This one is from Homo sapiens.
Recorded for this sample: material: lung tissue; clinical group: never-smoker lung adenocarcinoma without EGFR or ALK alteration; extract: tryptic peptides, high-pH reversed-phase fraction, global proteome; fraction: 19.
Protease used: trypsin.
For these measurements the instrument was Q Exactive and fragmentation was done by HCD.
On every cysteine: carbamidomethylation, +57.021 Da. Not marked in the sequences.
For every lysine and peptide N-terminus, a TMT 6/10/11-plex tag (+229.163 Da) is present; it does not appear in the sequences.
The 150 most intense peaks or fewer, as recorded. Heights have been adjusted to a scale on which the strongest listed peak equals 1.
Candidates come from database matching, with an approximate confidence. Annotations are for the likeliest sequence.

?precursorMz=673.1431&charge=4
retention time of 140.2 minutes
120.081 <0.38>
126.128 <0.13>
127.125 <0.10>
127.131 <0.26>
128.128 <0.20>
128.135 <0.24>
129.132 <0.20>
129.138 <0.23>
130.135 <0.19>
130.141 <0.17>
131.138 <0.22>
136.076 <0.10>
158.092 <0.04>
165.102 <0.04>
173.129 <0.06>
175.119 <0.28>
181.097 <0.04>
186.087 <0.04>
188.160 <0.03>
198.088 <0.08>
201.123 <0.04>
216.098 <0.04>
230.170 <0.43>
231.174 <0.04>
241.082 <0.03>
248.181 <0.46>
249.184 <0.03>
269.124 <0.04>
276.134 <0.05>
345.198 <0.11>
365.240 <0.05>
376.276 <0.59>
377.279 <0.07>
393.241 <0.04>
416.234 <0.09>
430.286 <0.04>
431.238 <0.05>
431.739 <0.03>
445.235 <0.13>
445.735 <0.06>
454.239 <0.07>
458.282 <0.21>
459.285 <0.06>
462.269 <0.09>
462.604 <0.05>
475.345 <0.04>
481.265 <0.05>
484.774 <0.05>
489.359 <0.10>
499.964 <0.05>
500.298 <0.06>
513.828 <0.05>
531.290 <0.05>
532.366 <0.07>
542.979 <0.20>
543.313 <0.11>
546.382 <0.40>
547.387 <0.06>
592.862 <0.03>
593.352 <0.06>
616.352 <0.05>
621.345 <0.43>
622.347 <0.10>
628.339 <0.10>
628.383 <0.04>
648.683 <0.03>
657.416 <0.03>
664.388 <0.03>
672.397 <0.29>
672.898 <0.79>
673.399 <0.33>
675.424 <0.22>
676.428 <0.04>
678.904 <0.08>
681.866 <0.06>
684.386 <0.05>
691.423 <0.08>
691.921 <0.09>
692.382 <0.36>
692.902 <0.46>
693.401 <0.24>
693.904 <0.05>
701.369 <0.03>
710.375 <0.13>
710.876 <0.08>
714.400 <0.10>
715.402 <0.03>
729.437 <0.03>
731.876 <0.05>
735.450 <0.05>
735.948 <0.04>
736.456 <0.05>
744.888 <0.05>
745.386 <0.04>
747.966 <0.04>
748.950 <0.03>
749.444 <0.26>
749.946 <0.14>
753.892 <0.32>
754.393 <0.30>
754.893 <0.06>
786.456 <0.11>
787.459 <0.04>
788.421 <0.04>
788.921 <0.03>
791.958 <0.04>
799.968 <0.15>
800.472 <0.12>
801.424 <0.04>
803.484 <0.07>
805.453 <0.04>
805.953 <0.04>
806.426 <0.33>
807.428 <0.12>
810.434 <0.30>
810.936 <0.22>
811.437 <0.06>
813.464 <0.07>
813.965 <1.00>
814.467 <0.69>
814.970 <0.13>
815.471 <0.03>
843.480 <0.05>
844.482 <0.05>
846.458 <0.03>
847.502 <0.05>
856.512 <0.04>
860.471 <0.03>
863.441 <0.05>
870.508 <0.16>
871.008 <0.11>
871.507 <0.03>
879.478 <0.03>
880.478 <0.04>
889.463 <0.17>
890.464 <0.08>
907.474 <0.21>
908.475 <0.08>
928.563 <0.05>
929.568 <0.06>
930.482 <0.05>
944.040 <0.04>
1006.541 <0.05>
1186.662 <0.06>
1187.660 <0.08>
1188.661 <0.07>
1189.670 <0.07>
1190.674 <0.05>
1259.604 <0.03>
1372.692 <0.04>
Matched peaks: y1 at 376.28, y2 at 489.36, y3 at 546.38, y4 at 675.42, y5 at 803.48, b6(2+) at 592.86, b7(2+) at 628.38, b8(2+) at 692.90, b8(3+) at 462.27, b9(2+) at 749.44, b9(3+) at 499.96, b10(2+) at 813.97, b10(3+) at 542.98, b11(2+) at 870.51, b12(2+) at 944.04, y4-18 at 657.42, y5-17 at 786.46, y5-18(2+) at 393.24, b8-17(2+) at 684.39, b10-17(2+) at 805.45, immonium F at 120.08, intact tag at 230.17, tag reporter at 126.13, tag reporter at 127.13, tag reporter at 127.13, tag reporter at 128.13, tag reporter at 128.14, tag reporter at 129.13, tag reporter at 129.14, tag reporter at 130.14, tag reporter at 130.14, tag reporter at 131.14, intact tag+i at 231.17, y1+i at 377.28, b8(3+)+i at 462.60, b9(3+)+i at 500.30, b10(3+)+i at 543.31, y3+i at 547.39, y4+i at 676.43, b8(2+)+i at 693.40, b8(2+)+2i at 693.90, b9(2+)+i at 749.95, y5-17+i at 787.46, b10-17(2+)+i at 805.95, b10(2+)+i at 814.47, b10(2+)+2i at 814.97, b10(2+)+3i at 815.47, b11(2+)+i at 871.01, b11(2+)+2i at 871.51
Plausible peptides:
- RKPENTAELEIFQEGIK, 99%
Modifications: only the fixed ones
Molecular formula: C112[13C]12H204N27[15N]3O35
Share of listed intensity explained: 47%
From protein: HEAT repeat-containing protein 5A (HEATR5A, Q86XA9)
Location: 1909-1925
Species: Homo sapiens
Measured neutral mass: 2688.543 Da
Residues whose order the peaks leave open: R1-T6